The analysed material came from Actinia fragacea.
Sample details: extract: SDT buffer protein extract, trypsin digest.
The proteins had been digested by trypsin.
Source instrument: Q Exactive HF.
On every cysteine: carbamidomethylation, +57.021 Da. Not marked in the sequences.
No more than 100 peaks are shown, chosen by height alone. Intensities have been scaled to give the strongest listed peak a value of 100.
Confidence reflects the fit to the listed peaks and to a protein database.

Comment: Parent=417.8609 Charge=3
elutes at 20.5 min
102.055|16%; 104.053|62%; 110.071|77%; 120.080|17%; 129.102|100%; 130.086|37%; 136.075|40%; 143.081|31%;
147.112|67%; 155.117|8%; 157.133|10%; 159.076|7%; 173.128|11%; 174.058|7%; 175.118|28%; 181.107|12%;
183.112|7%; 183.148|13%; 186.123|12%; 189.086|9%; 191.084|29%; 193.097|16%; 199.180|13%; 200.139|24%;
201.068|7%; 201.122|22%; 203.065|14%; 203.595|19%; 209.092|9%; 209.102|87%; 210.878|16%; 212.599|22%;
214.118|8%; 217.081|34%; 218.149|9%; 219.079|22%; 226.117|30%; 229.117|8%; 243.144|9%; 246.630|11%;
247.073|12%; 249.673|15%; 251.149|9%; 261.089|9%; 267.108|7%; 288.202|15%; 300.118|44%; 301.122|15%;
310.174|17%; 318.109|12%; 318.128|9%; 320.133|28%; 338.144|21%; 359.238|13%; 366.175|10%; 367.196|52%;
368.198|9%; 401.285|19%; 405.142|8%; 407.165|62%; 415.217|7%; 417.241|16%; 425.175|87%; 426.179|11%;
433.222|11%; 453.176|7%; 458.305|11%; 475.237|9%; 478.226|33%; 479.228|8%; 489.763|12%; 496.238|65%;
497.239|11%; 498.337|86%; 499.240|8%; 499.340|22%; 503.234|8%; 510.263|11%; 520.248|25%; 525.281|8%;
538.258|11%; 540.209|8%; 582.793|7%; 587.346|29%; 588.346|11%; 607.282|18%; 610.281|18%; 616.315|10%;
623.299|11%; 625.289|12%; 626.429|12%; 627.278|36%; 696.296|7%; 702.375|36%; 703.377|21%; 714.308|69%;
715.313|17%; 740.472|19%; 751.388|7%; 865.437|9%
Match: HAESISMEGYK
Match probability: 99%
Formula: C53H82N14O19S
Mass error: +0.6 ppm
From protein: Cysteine and glycine-rich protein 1-like (LOC116306377, A0A6P8IYN5)
Location: 158-168
Measured neutral mass: 1250.561 Da
Interpreted peaks:
- 147.11: y1
- 310.17: y2
- 367.20: y3
- 496.24: y4
- 627.28: y5
- 714.31: y6
- 209.10: b2
- 338.14: b3
- 425.18: b4
- 538.26: b5
- 625.29: b6
- 129.10: y1-18
- 130.09: y1-17
- 478.23: y4-18
- 696.30: y6-18
- 320.13: b3-18
- 407.17: b4-18
- 520.25: b5-18
- 607.28: b6-18
- 181.11: a2
- 510.26: a5
- 173.13: int SI-28
- 183.11: int SI-18
- 189.09: int ES-28
- 191.08: int SM-28
- 201.07: int SM-18
- 201.12: int SI
- 217.08: int ES
- 219.08: int SM
- 261.09: int ME
- 318.11: int MEG
- 405.14: int SMEG
- 102.06: Imm-E
- 104.05: Imm-M
- 110.07: Imm-H
- 136.08: Imm-Y
- 368.20: y3 isotope
- 426.18: b4 isotope
- 479.23: y4-18 isotope
- 497.24: y4 isotope
- 715.31: y6 isotope